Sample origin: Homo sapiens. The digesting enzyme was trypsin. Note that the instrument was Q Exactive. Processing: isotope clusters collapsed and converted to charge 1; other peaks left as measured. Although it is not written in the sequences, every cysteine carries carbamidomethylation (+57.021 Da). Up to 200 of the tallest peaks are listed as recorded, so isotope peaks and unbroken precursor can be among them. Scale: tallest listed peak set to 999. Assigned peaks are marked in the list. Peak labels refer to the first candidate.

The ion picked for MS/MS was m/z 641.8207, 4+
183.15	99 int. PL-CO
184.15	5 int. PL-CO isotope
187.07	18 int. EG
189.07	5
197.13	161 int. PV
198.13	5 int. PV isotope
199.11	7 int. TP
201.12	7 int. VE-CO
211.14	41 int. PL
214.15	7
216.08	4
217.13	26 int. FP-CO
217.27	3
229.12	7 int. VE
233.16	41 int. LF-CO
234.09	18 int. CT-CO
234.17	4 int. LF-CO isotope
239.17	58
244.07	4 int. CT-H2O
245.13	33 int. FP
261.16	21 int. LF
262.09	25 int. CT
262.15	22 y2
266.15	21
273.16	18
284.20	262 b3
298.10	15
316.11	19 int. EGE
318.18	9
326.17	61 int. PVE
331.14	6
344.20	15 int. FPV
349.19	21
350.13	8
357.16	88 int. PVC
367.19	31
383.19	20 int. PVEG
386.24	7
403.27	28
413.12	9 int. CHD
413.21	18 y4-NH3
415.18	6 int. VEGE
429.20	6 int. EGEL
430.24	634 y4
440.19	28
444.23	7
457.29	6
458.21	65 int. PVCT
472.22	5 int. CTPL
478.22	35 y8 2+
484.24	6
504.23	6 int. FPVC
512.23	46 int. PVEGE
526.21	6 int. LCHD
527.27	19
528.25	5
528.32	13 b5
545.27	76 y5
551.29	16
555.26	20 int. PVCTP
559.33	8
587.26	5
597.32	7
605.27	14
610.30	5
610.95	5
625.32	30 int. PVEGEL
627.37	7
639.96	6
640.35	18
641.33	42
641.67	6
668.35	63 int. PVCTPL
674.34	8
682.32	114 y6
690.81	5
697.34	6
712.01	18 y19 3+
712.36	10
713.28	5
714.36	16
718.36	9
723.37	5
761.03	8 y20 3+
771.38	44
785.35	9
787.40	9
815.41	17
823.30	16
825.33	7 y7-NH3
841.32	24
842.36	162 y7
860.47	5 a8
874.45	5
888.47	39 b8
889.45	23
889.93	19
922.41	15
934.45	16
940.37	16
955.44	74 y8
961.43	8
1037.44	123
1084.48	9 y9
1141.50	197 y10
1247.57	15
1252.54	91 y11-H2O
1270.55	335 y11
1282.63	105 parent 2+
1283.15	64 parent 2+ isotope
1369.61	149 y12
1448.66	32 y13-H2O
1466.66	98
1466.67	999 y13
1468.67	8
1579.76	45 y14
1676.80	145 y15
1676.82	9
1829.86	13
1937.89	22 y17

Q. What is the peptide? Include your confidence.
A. GLLFPVCTPLPVEGELCHDPASR
Chance of being right: 99%
Competing matches: -

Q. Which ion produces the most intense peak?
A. m/z 1466.67 is identified as y13, representing the last 13 residues (PVEGELCHDPASR), charge 1+.

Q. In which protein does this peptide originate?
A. Dickkopf-related protein 3 (DKK3, Q9UBP4), residues 225 to 247.